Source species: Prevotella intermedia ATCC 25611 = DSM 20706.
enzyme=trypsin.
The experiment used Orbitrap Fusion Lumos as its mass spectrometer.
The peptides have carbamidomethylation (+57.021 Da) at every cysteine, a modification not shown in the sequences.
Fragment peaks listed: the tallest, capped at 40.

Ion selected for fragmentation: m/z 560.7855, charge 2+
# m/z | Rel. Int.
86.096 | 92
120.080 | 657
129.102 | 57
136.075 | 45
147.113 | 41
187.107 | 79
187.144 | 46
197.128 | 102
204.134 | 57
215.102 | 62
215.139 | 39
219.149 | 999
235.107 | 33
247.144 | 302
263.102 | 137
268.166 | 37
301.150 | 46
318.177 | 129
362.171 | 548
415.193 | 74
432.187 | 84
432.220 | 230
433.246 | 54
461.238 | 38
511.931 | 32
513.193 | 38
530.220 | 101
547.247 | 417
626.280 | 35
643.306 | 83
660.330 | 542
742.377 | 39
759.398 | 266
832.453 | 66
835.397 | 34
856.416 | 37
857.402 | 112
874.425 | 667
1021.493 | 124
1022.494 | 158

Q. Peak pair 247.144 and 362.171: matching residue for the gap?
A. Gap 115.027: aspartate (D), residue mass 115.027.

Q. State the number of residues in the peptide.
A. It contains 10 residues.

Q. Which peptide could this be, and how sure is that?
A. VFDVIDNNGK [confident]

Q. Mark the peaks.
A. 86.096 immonium L/I, 120.080 immonium F, 129.102 y1-H2O, 147.113 y1, 187.107 y2-NH3, 204.134 y2, 215.102 int DV, 219.149 a2, 235.107 int FD-CO, 247.144 b2, 263.102 int FD, 301.150 y3-NH3, 318.177 y3, 362.171 b3, 415.193 y4-NH3, 432.220 y4, 433.246 a4, 461.238 b4, 530.220 y5-NH3, 547.247 y5, 643.306 y6-NH3, 660.330 y6, 742.377 y7-NH3, 759.398 y7, 856.416 y8-H2O, 857.402 y8-NH3, 874.425 y8, 1021.493 y9, 1022.494 y9 M+1

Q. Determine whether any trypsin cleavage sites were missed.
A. None.